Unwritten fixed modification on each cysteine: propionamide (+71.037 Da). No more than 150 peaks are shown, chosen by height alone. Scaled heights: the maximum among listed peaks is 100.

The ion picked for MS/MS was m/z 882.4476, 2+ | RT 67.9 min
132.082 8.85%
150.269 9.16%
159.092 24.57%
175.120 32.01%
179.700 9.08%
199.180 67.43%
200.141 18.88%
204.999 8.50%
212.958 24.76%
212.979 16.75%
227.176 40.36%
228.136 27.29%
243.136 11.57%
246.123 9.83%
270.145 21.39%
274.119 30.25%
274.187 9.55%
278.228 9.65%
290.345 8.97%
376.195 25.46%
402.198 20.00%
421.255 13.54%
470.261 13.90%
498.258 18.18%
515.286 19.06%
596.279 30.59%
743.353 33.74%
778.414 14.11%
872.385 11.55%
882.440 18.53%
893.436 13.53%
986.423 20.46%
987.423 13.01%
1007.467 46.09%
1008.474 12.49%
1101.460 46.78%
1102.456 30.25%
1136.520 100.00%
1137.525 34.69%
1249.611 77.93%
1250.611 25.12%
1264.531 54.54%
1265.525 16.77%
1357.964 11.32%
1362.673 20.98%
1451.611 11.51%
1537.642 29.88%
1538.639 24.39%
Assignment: SSLNLLENDEVEFVR 99%
Monoisotopic mass: 1762.8737 Da | Share of listed intensity explained: 43% | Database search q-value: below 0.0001 | Protein match: Uricase (UOX, A0A3Q1MG80) | Neutral mass: 1762.881 Da | Order taken from the database: S1-N4, E10-E12
Identified fragments:
y(1): 175.120
b(3)-H2O: 270.145
y(2): 274.187
b(4): 402.198
y(3): 421.255
int NLLE: 470.261
b(5)-NH3: 498.258
b(5): 515.286
y(6): 778.414
precursor²⁺: 882.440
y(7): 893.436
y(8): 1007.467
y(8) iso1: 1008.474
y(9): 1136.520
y(9) iso1: 1137.525
y(10): 1249.611
y(10) iso1: 1250.611
y(11): 1362.673
Probably co-isolated: LISWYDNEFGYSNR [z=2] - b(2) 227.176, y(3) 376.195, y(5) 596.279, y(7) 872.385, y(9) 1101.460, y(12) 1537.642

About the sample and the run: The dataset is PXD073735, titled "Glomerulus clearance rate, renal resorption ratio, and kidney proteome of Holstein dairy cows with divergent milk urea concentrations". The sample comes from Bos taurus. Conditions of this sample: strain: German Holstein; material: kidney cortex and medulla; medium: total mixed ration, 15% crude protein. Proteins were subjected to digestion with trypsin. Tandem mass spectra were obtained on Q Exactive HF.